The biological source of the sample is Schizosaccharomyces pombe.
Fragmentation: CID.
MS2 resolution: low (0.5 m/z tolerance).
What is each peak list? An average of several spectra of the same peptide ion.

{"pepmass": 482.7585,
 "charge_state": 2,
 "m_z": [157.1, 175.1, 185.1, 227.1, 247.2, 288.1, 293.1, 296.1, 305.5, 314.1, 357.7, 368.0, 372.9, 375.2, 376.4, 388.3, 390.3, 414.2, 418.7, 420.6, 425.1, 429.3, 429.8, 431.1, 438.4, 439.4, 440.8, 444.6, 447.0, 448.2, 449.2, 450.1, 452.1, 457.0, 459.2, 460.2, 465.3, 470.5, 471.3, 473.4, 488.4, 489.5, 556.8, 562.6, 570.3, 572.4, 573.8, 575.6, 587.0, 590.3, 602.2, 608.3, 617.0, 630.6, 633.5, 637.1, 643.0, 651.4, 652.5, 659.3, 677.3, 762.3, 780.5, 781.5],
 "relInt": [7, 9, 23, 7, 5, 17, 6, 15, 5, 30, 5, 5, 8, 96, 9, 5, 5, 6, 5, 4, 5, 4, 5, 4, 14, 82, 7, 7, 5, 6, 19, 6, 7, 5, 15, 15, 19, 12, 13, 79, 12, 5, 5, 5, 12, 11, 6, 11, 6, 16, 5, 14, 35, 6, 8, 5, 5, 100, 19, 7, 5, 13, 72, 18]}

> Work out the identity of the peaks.
175.1 y1, 185.1 b2, 288.1 y2, 296.1 b3-H2O, 314.1 b3, 375.2 y3, 376.4 y3 isotope, 439.4 y7²⁺, 449.2 a4, 459.2 b4-H2O, 471.3 y4-NH3, 473.4 parent-H2O²⁺, 488.4 y4, 489.5 y4 isotope, 590.3 b5, 651.4 y5, 652.5 y5 isotope, 659.3 b6-H2O, 677.3 b6, 780.5 y6, 781.5 y6 isotope

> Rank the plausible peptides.
1) SPEYLSIR | secure